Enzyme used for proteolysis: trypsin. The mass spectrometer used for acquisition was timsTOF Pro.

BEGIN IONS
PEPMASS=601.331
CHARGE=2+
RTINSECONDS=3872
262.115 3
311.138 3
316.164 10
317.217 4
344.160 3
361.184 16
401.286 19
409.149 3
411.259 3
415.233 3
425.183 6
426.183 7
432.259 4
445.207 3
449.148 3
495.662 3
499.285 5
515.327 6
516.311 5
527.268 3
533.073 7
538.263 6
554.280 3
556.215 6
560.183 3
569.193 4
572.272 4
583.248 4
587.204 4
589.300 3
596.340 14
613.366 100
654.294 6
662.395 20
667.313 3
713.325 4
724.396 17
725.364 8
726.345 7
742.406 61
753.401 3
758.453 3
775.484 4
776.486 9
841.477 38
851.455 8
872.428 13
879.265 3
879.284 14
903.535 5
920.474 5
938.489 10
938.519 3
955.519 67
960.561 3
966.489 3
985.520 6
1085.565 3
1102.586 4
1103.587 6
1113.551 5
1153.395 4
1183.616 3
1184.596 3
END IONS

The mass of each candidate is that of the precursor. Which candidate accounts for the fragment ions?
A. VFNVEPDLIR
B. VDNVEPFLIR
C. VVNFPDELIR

It is A, VFNVEPDLIR. Count of matched b and y ions: 9 for A, 2 for B and 3 for C.

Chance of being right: 0.99
Peaks accounted for: [(401.286, "y3 +LIR"), (516.311, "y4 +D"), (613.366, "y5 +P"), (742.406, "y6 +E"), (841.477, "y7 +V"), (955.519, "y8 +N"), (1102.586, "y9 +F"), (361.184, "b3 +VFN"), (589.300, "b5 +VE"), (499.285, "y4-NH3"), (596.340, "y5-NH3"), (724.396, "y6-H2O"), (938.489, "y8-NH3"), (1085.565, "y9-NH3"), (344.160, "b3-NH3"), (572.272, "b5-NH3")]